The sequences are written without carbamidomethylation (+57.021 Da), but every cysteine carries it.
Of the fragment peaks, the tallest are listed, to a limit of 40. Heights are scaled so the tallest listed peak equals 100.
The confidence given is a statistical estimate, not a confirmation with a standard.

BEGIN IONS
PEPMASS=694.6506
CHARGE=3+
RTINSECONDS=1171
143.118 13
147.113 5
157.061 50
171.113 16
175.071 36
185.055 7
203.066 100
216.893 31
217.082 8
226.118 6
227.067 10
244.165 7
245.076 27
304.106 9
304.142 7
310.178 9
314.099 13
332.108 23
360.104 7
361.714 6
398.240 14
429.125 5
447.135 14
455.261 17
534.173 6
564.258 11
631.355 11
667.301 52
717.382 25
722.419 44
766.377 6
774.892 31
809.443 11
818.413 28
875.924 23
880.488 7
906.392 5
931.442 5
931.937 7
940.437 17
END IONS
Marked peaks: internal GL-CO (143.12); y1 (147.11); internal GL (171.11); a2 (175.07); b2-H2O (185.06); b2 (203.07); internal DE-CO (217.08); internal PQ (226.12); internal DE-H2O (227.07); y2 (244.17); internal DE (245.08); b3-H2O (314.10); b3 (332.11); internal DED (360.10); y8^2+ (361.71); y4 (398.24); b4-H2O (429.13); b4 (447.14); y5 (455.26); b5 (534.17); y13^2+ (631.36); y15^2+ (717.38); y8 (722.42); y16-NH3^2+ (766.38); y16^2+ (774.89); y9 (809.44); y17^2+ (818.41); y18^2+ (875.92); y10 (880.49); y19-H2O^2+ (931.44); y19-NH3^2+ (931.94); y19^2+ (940.44)
Proposed sequence: SDEDSDGDRPQASPGLGPGPK
P(correct): 99%
Molecular formula: C84H132N26O36; Calculated monoisotopic mass: 2080.9298 Da; Precursor error: +0.1 ppm; Explained intensity: 76%; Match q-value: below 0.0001

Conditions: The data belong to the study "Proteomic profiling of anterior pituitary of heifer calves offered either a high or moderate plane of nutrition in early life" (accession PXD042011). Sample species: Bos taurus. Recorded for this sample: material: anterior pituitary; time: 21 weeks of age. The protease used was trypsin. How were the spectra acquired? On Q Exactive HF, using HCD.